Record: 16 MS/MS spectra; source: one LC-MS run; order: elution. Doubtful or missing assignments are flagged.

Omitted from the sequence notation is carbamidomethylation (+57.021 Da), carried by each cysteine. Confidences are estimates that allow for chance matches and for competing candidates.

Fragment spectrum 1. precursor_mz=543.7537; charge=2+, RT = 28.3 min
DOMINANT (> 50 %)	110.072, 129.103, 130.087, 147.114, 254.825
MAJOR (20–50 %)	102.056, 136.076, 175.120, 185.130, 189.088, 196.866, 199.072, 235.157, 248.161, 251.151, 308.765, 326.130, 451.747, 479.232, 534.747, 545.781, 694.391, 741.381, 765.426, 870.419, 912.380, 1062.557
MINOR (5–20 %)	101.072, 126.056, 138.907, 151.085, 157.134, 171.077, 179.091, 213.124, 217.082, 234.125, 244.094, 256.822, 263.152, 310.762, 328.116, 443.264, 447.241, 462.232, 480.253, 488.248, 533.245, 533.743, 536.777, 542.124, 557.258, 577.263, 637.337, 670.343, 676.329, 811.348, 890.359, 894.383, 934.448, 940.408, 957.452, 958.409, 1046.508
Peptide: ESEALESATK plus a sodium ion in place of a proton (+21.982 Da), site not determined
Reliability: 0.90
Peak identities:
147.114 y1
248.161 y2
557.258 y5
670.343 y6
741.381 y7
870.419 y8
957.452 y9
479.232 y9++
217.082 b2
129.103 y1-H2O
130.087 y1-NH3
199.072 b2-H2O
328.116 b3-H2O
102.056 a1
189.088 a2
534.747 precursor-H2O++

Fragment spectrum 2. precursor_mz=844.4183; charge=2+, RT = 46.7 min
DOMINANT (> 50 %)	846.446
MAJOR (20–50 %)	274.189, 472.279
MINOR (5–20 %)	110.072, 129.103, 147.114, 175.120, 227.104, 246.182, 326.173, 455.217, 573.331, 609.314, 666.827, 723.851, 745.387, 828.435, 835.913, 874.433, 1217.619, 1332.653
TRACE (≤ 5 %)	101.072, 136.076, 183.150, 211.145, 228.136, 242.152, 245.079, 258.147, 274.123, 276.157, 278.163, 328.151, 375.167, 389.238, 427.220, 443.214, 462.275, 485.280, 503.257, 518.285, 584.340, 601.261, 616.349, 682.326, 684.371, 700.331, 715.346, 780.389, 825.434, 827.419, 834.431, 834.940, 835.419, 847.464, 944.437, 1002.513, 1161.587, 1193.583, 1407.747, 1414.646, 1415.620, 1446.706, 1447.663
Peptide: GALNN[Deamidated]GGTKEELNDVR
Reliability: 0.99
Molecular formula: C68H114N22O28
Matched intensity: 30%
Peak identities:
175.120 y1
274.189 y2
503.257 y4
616.349 y5
745.387 y6
874.433 y7
1002.513 y8
1217.619 y11
609.314 y11++
1332.653 y12
666.827 y12++
1446.706 y13
723.851 y13++
780.389 y14++
242.152 b3
1414.646 b14
715.346 y13-NH3++
101.072 a2
835.419 precursor-H2O++
835.913 precursor-NH3++

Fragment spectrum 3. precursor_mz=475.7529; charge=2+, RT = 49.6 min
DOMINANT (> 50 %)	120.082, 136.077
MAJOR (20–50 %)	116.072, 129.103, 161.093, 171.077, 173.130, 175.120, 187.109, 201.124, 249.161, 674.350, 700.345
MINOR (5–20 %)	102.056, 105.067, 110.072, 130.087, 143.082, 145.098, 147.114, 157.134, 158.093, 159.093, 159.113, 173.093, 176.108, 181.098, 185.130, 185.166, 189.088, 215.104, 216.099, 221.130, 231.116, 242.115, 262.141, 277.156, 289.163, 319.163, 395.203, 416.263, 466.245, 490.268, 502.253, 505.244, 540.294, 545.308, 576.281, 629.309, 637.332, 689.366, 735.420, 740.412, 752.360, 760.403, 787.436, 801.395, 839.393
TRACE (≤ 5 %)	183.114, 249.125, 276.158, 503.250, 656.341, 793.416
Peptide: STALAWGDK via the M+2 peak
Reliability: 0.90
Molecular formula: C42H65N11O14
Matched intensity: 24%
Peak identities:
147.114 y1
262.141 y2
319.163 y3
505.244 y4
576.281 y5
689.366 y6
760.403 y7
189.088 b2
129.103 y1-H2O
130.087 y1-NH3
171.077 b2-H2O
242.115 b3-H2O
161.093 a2
159.093 immonium W

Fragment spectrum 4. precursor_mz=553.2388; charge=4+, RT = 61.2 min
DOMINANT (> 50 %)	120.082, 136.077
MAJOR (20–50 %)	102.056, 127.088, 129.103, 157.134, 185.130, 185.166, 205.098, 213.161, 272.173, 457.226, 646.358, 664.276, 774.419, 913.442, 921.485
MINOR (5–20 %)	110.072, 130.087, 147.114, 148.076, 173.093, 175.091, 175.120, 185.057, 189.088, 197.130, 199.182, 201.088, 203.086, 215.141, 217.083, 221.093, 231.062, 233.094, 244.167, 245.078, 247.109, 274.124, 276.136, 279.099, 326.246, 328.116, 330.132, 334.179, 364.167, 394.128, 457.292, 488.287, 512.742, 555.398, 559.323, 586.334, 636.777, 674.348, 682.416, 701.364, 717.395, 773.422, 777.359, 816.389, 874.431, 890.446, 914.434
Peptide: AMAEELEYDDEPDDEGKPR via the M+1 peak
Reliability: 0.99
Molecular formula: C91H137N23O39S
Matched intensity: 33%
Peak identities:
175.120 y1
272.173 y2
457.292 y4
586.334 y5
701.364 y6
816.389 y7
913.442 y8
457.226 y8++
636.777 y11++
203.086 b2
274.124 b3
512.742 y9-H2O++
175.091 a2
328.116 int. PDD
330.132 int. AEE
394.128 int. YDD
102.056 immonium E
136.077 immonium Y

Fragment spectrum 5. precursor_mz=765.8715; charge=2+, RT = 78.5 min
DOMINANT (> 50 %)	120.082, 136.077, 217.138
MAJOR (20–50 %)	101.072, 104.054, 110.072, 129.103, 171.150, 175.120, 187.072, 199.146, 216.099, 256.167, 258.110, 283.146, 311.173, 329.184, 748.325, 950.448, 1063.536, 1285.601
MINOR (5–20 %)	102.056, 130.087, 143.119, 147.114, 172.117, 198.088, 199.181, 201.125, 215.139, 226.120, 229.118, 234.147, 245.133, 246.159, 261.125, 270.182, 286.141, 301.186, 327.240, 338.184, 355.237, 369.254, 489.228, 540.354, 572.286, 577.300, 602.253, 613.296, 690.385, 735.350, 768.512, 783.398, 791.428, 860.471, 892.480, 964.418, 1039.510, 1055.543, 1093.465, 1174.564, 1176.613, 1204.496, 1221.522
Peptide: GEAVDYIYKEESK
Reliability: 0.75
Peak identities:
147.114 y1
234.147 y2
783.398 y6
1174.564 y9
187.072 b2
258.110 b3
1039.510 b9
129.103 y1-H2O
130.087 y1-NH3
102.056 immonium E
136.077 immonium Y

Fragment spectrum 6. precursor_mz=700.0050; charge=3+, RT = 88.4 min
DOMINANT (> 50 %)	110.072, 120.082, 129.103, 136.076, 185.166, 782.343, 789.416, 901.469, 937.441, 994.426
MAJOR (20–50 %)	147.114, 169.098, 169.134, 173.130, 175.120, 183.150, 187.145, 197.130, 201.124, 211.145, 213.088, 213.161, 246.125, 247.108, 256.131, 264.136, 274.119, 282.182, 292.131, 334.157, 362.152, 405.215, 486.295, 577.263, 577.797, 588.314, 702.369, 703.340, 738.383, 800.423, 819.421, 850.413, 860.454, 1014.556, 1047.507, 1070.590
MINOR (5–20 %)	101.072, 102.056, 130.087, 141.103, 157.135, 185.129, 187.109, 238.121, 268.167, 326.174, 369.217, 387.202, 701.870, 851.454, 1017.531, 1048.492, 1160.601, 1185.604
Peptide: KGDFEPGTNTISFDNELGR via the M+1 peak
Reliability: 0.90
Molecular formula: C90H137N25O33
Matched intensity: 17%
Peak identities:
175.120 y1
588.314 y5
703.340 y6
850.413 y7
937.441 y8
577.263 b5
169.098 b2-NH3
102.056 immonium E
120.082 immonium F

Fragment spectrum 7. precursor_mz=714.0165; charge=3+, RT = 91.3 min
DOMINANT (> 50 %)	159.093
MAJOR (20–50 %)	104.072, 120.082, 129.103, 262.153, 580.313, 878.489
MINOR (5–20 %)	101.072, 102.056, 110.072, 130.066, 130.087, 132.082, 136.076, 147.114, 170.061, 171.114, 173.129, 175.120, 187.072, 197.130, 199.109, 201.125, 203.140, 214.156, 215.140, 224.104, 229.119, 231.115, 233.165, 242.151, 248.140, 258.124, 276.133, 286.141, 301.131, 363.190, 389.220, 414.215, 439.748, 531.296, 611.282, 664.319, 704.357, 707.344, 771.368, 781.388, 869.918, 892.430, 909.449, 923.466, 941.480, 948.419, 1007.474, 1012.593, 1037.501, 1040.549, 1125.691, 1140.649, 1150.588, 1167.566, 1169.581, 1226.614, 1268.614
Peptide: LTWPTSNATCEPHLNIER via the M+1 peak
Reliability: 0.90
Molecular formula: C92H143N27O30S
Matched intensity: 29%
Peak identities:
175.120 y1
531.296 y4
878.489 y7
439.748 y7++
1167.566 y9
1268.614 y10
869.918 y15++
215.140 b2
197.130 b2-H2O
909.449 b16-H2O++
286.141 int. PTS
102.056 immonium E
110.072 immonium H
159.093 immonium W

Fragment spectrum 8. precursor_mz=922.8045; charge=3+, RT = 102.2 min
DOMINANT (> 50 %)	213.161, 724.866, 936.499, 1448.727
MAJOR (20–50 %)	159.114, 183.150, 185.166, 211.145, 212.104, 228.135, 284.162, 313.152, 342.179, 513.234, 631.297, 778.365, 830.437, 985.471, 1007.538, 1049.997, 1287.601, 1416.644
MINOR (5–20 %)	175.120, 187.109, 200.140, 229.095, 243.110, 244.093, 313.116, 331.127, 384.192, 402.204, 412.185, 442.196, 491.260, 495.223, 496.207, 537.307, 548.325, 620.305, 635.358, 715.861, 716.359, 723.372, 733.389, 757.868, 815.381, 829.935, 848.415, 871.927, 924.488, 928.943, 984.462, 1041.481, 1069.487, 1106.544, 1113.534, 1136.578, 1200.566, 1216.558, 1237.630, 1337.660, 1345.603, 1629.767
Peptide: VLLNNINQNLDNLSSQHDLENTTR via the M+1 peak
Reliability: 0.98
Molecular formula: C114H189N37O43
Matched intensity: 31%
Peak identities:
175.120 y1
491.260 y4
620.305 y5
733.389 y6
848.415 y7
985.471 y8
1113.534 y9
1200.566 y10
1287.601 y11
757.868 y13++
1629.767 y14
815.381 y14++
871.927 y15++
928.943 y16++
1049.997 y18++
1106.544 y19++
213.161 b2
716.359 y6-NH3
984.462 y17-NH3++
1041.481 y18-NH3++
537.307 b5-NH3
185.166 a2
342.179 int. LNN
402.204 int. NLSS
495.223 int. HDLE

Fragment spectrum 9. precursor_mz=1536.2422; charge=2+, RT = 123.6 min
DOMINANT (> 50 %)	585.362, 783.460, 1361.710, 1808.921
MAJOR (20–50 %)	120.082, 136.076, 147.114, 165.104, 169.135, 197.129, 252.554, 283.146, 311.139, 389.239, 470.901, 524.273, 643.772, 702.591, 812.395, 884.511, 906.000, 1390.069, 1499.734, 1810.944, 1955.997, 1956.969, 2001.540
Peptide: YFTNMDDEVFPVNHGSYGLTPTPVLEK via the M+1 peak
Reliability: 0.90
Molecular formula: C140H204N32O44S
Matched intensity: 59%
Peak identities:
147.114 y1
389.239 y3
585.362 y5
783.460 y7
884.511 y8
1361.710 y13
1955.997 y18
311.139 b2
283.146 a2
169.135 int. PV-CO
197.129 int. PV
120.082 immonium F
136.076 immonium Y

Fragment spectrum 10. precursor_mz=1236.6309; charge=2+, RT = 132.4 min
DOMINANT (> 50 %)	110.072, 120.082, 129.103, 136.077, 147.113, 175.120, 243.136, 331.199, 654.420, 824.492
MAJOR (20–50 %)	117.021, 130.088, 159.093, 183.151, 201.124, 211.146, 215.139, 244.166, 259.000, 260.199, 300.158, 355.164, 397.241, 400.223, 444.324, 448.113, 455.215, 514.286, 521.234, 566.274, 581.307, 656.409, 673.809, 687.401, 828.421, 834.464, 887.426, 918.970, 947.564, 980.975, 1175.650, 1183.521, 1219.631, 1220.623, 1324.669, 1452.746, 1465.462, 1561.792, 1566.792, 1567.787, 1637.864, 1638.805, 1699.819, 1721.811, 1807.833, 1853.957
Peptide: IESSTTTNANNYDLLFNEALIK via the M+1 peak
Reliability: 0.90
Runners-up: IESSTTTN[Deamidated]ANNYDLLFNEALIK, 0.05
Molecular formula: C108H171N27O39
Matched intensity: 38%
Peak identities for the leading candidate:
147.113 y1
260.199 y2
444.324 y4
687.401 y6
834.464 y7
947.564 y8
1175.650 y10
1452.746 y12
1566.792 y13
1637.864 y14
243.136 b2
129.103 y1-H2O
130.088 y1-NH3
887.426 b9-H2O
215.139 a2
120.082 immonium F
136.077 immonium Y
1567.787 y13 isotope

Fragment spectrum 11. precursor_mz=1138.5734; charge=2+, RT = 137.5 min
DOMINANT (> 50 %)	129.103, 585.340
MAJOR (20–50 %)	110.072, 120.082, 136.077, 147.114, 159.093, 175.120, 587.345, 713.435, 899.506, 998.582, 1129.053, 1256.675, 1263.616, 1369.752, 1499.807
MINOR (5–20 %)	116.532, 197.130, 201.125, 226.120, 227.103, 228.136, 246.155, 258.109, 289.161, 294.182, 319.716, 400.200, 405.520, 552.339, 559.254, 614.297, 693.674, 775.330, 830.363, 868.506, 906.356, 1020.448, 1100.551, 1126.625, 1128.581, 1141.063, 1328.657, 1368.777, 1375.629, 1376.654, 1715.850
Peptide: KDEWSEMLEQVWKPEIAR via the M+2 peak
Reliability: 0.99
Molecular formula: C102H156N26O31S
Matched intensity: 47%
Peak identities:
175.120 y1
246.155 y2
585.340 y5
713.435 y6
899.506 y7
998.582 y8
1126.625 y9
1368.777 y11
1499.807 y12
559.254 b4
775.330 b6
906.356 b7
1375.629 b11
226.120 b2-H2O
227.103 b2-NH3
1128.581 precursor-H2O++
1129.053 precursor-NH3++
228.136 int. QV
258.109 int. EQ
159.093 immonium W

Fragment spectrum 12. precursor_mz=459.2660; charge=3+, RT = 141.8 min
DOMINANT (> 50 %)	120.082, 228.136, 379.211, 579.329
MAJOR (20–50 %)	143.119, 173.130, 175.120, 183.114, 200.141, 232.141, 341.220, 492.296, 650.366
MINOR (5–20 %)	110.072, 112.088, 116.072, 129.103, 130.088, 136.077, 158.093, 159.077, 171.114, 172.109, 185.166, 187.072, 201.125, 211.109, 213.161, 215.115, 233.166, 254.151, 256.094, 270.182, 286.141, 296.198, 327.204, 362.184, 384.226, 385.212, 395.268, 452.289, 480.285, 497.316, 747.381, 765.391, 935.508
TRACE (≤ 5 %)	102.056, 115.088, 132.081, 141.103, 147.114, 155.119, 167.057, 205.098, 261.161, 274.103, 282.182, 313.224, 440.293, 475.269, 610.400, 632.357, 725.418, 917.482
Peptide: LNIVGLDASLFGR via the M+1 peak
Reliability: 0.99
Molecular formula: C62H103N17O18
Matched intensity: 89%
Peak identities:
175.120 y1
232.141 y2
379.211 y3
492.296 y4
579.329 y5
650.366 y6
765.391 y7
935.508 y9
228.136 b2
341.220 b3
440.293 b4
497.316 b5
610.400 b6
725.418 b7
158.093 y1-NH3
215.115 y2-NH3
362.184 y3-NH3
475.269 y4-NH3
632.357 y6-H2O
747.381 y7-H2O
917.482 y9-H2O
211.109 b2-NH3
480.285 b5-NH3
200.141 a2
313.224 a3
143.119 int. GL-CO
159.077 int. AS
171.114 int. GL
173.130 int. SL-CO
183.114 int. SL-H2O
185.166 int. IV-CO
187.072 int. DA
201.125 int. SL
205.098 int. FG
213.161 int. IV
233.166 int. LF-CO
256.094 int. DAS-H2O
261.161 int. LF
270.182 int. IVG
274.103 int. DAS
286.141 int. GLD
327.204 int. NIV
384.226 int. NIVG
385.212 int. VGLD
112.088 immonium R-NH3
120.082 immonium F

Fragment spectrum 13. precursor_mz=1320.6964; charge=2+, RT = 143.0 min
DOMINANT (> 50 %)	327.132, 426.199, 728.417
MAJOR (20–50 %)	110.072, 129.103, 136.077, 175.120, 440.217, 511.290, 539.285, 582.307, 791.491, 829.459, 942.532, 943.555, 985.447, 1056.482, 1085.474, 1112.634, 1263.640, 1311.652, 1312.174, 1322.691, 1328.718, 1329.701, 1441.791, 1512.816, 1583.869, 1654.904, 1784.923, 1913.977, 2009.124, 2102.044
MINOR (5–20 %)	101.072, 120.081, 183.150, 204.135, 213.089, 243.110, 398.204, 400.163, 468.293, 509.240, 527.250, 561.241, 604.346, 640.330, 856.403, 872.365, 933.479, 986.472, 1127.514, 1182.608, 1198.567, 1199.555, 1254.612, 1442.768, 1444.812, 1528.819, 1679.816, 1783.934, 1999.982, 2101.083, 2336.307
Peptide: IPDNVTSEEAAAITDAVLTPYHAIK via the M+1 peak
Reliability: 0.99
Molecular formula: C117H187N29O40
Matched intensity: 61%
Peak identities:
468.293 y4
728.417 y6
829.459 y7
942.532 y8
1112.634 y10
1328.718 y12
1441.791 y13
1512.816 y14
1583.869 y15
1654.904 y16
1783.934 y17
2101.083 y20
1263.640 y24++
440.217 b4
539.285 b5
640.330 b6
856.403 b8
985.447 b9
1056.482 b10
1127.514 b11
1198.567 b12
1311.652 b13
129.103 y1-H2O
1254.612 y24-H2O++
1679.816 b17-H2O
183.150 a2
511.290 a5
327.132 int. PDN
426.199 int. PDNV
582.307 int. PYHAI
110.072 immonium H
136.077 immonium Y
1784.923 y17 isotope

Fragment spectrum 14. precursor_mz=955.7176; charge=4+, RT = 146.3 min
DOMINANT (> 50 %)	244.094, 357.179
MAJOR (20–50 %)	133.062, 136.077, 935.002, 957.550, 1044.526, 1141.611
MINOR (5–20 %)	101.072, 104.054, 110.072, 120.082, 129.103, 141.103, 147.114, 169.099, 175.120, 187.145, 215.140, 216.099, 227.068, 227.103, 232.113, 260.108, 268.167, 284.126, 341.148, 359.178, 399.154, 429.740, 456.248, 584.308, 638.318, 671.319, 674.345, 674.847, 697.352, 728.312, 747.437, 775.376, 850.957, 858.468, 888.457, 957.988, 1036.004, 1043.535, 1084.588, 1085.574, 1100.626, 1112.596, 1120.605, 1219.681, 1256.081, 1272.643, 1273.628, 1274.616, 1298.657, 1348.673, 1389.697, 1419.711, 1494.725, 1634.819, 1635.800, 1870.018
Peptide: DQLVGAMSQITIGNSSEPENLNTFMGPVIHEQSFK via the M+1 peak
Reliability: 0.60
Runners-up: DQLVGAMSQITIGN[Deamidated]SSEPENLNTFMGPVIHEQSFK, 0.30
Peak identities for the leading candidate:
147.114 y1
638.318 y5
775.376 y6
888.457 y7
1084.588 y9
1141.611 y10
1272.643 y11
1419.711 y12
1634.819 y14
1044.526 y18++
244.094 b2
357.179 b3
456.248 b4
584.308 b6
1043.535 b10
129.103 y1-H2O
1036.004 y18-NH3++
227.068 b2-NH3
216.099 a2
1273.628 precursor+++
187.145 int. IT-CO
215.140 int. IT
227.103 int. EP
260.108 int. GAM
341.148 int. PEN
359.178 int. VGAM
101.072 immonium Q
104.054 immonium M
110.072 immonium H
120.082 immonium F

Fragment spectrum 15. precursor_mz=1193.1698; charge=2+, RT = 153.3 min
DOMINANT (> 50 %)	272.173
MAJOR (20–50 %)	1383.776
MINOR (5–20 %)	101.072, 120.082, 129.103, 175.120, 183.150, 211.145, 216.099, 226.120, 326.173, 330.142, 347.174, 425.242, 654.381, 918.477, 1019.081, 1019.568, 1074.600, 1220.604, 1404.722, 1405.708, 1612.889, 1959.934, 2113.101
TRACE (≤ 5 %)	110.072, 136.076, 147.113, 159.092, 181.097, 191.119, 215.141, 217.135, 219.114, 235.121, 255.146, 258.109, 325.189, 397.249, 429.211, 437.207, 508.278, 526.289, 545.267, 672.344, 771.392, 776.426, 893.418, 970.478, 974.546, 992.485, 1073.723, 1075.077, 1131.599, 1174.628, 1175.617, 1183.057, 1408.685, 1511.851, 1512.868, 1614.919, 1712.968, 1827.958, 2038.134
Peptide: FAQPIDVTKPIEAIFVLNDPR via the M+2 peak
Reliability: 0.50
Runners-up: FAQPIDVTKPIEAIFVLN[Deamidated]DPR via the M+1 peak, 0.30
Peak identities for the leading candidate:
175.120 y1
272.173 y2
1383.776 y12
1511.851 y13
1019.081 y18++
219.114 b2
347.174 b3
672.344 b6
255.146 y2-NH3
1074.600 y19-NH3++
330.142 b3-NH3
191.119 a2
183.150 int. PI-CO
211.145 int. PI
226.120 int. QP
326.173 int. PID
425.242 int. PIDV
526.289 int. PIDVT
101.072 immonium Q
120.082 immonium F

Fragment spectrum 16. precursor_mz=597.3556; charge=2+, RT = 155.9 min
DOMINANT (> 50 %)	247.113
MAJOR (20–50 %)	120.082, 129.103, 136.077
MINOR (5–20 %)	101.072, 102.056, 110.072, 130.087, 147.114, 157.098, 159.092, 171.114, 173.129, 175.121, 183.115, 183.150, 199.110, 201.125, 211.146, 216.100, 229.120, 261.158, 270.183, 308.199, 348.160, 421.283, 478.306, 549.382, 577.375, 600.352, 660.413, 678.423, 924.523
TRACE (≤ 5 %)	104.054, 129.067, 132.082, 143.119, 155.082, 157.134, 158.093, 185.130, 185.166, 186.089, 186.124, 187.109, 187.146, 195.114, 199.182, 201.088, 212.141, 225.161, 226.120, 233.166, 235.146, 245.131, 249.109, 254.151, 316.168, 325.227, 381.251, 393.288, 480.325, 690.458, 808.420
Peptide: GVLPPLLGVTPM
Reliability: 0.99
Molecular formula: C56H96N12O14S
Matched intensity: 43%
Peak identities:
247.113 y2
348.160 y3
924.523 y9
157.098 b2
270.183 b3
577.375 b6
690.458 b7
129.103 a2
549.382 a6
308.199 int. LPP
381.251 int. PLLG
421.283 int. LPPL
478.306 int. PPLLG
104.054 immonium M

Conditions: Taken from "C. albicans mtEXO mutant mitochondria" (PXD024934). Sample organism: Candida albicans. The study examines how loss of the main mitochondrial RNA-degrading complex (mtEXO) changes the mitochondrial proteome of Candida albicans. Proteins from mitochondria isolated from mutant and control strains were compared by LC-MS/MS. Isolated mitochondria; filter-aided sample preparation with trypsin digestion on 30 kDa spin filters; LC-MS/MS on an LTQ Orbitrap Elite. Conditions of this sample: material: isolated mitochondria; extract: FASP trypsin digest. Proteins were cut into peptides with trypsin. Tandem mass spectra were obtained on LTQ Orbitrap Elite by means of HCD fragmentation.